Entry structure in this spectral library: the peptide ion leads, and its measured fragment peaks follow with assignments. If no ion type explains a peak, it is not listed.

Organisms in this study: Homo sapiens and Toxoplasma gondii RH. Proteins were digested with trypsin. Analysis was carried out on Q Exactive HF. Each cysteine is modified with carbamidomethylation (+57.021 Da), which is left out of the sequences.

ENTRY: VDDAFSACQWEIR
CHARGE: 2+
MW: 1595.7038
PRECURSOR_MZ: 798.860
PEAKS
330.130	6 b3
731.376	5 y5
891.413	28 y6
962.451	38 y7
1049.484	100 y8
1196.561	71 y9
1267.576	10 y10
1382.612	14 y11
Certainty: secure, 99%

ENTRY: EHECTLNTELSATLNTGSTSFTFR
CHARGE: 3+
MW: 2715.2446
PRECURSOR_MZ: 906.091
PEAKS
484.199	6 b8-18^2+
548.723	7 b9-18^2+
657.342	8 y5
758.384	10 y6
770.313	11 b6
845.412	14 y7
884.353	17 b7
902.440	57 y8
967.399	8 b8-18
1003.487	44 y9
1096.434	19 b9-18
1100.509	33 y10-17
1114.449	40 b9
1117.529	100 y10
1213.595	16 y11-17
1230.616	29 y11
1331.655	24 y12
1384.681	19 y13-18
1489.730	15 y14
Certainty: secure, 99%